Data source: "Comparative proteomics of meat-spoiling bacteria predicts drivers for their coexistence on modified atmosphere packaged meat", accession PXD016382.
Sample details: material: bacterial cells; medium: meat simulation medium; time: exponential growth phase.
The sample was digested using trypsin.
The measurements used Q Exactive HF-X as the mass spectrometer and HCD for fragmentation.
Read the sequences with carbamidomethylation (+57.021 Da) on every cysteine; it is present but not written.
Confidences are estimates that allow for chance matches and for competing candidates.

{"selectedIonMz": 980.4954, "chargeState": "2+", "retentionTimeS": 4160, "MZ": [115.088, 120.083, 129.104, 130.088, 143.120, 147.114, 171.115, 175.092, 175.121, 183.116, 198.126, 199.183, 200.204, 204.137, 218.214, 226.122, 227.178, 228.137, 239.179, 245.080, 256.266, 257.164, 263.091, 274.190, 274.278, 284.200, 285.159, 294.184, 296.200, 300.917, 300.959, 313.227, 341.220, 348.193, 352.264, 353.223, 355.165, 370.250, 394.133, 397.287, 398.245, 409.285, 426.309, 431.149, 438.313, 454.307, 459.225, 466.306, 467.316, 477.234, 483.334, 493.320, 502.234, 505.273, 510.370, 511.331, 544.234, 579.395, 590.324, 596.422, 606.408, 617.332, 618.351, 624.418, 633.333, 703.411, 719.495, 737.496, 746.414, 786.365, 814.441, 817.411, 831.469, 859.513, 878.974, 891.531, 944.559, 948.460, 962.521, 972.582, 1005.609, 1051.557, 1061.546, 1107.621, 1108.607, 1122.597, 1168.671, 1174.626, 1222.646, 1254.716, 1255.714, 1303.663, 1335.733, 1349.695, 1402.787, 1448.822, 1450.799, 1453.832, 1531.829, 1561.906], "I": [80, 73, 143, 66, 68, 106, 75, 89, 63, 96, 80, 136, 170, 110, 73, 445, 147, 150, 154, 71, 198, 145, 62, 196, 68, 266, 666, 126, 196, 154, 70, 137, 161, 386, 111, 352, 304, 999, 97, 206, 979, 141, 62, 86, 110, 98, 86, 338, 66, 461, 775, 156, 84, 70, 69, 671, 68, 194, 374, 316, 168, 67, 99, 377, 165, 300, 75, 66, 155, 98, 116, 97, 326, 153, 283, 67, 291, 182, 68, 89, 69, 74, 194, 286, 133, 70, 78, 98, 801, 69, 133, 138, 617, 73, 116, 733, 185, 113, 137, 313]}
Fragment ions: y1+ at 175.121, y2+ at 274.190, y5+ at 617.332, y7+ at 817.411, y8+ at 948.460, y9+ at 1061.546, y10+ at 1174.626, y11+ at 1303.663, b4+ at 431.149, b5+ at 544.234, b7+ at 786.365, y2-NH3+ at 257.164
Proposed peptide: DADELLEILMEADLDVR, high
Molecular formula: C83H138N20O32S | Mass error: +13.0 ppm | Share of listed intensity explained: 7% | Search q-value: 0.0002 | Observed mass: 1958.976 Da